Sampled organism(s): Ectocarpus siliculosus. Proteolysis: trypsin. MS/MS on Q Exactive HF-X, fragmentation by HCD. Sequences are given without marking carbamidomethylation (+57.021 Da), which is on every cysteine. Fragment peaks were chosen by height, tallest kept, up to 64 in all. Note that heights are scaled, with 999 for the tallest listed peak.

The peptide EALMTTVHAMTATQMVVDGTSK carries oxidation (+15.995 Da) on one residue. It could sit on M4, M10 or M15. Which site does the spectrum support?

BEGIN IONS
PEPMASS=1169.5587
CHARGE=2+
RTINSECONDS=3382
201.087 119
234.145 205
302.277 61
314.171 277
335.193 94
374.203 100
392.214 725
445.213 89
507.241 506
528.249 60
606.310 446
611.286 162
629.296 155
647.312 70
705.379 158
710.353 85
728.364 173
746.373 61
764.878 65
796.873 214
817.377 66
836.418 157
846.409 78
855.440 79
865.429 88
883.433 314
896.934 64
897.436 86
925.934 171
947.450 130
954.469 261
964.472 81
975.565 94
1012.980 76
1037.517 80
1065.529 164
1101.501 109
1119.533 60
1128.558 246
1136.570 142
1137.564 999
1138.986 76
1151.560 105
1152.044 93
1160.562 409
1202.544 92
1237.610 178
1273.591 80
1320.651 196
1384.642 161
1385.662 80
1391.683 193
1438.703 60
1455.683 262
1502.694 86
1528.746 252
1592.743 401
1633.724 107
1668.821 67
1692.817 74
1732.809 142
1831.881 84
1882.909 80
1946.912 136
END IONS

So it is M10: EALMTTVHAM[+15.9949]TATQMVVDGTSK. A modification at M10 accounts for y8 at 836.418, y10 at 1065.529 and y12 at 1237.610, whereas one at M15 does not. Placement on M10 fits b8 at 883.433, y14 at 1455.683 and y15 at 1592.743; placement on M4 does not.

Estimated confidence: 99%
Peak assignments: 1137.564 -> precursor-CH4SO²⁺; 392.214 -> y4; 507.241 -> y5; 606.310 -> y6; 1160.562 -> precursor-H2O²⁺; 1592.743 -> y15; 883.433 -> b8; 314.171 -> b3; 1455.683 -> y14; 954.469 -> b9; 1528.746 -> y15-CH4SO; 796.873 -> y15²⁺; 234.145 -> y2; 1320.651 -> y13-CH4SO; 1391.683 -> y14-CH4SO; 1237.610 -> y12; 728.364 -> b7-H2O; 1065.529 -> y10; 1384.642 -> y13; 705.379 -> y7; 836.418 -> y8; 629.296 -> b6-H2O; 1136.570 -> y11; 1732.809 -> b16; 1946.912 -> b18; 947.450 -> y18²⁺; 201.087 -> b2; 1101.501 -> b10; 1633.724 -> b15; 374.203 -> y4-H2O; 335.193 -> y3; 1202.544 -> b11; 445.213 -> b4; 865.429 -> b8-H2O; 1502.694 -> b14; 897.436 -> y17²⁺ isotope; 1831.881 -> b17; 964.472 -> y9; 1882.909 -> b18-CH4SO; 1273.591 -> b12; 855.440 -> a8; 846.409 -> y16²⁺; 1012.980 -> y19²⁺; 647.312 -> b6; 817.377 -> b15²⁺; 764.878 -> y15-CH4SO²⁺; 896.934 -> y17²⁺; 746.373 -> b7; 528.249 -> b5-H2O; 1119.533 -> y11-NH3; 1438.703 -> b14-CH4SO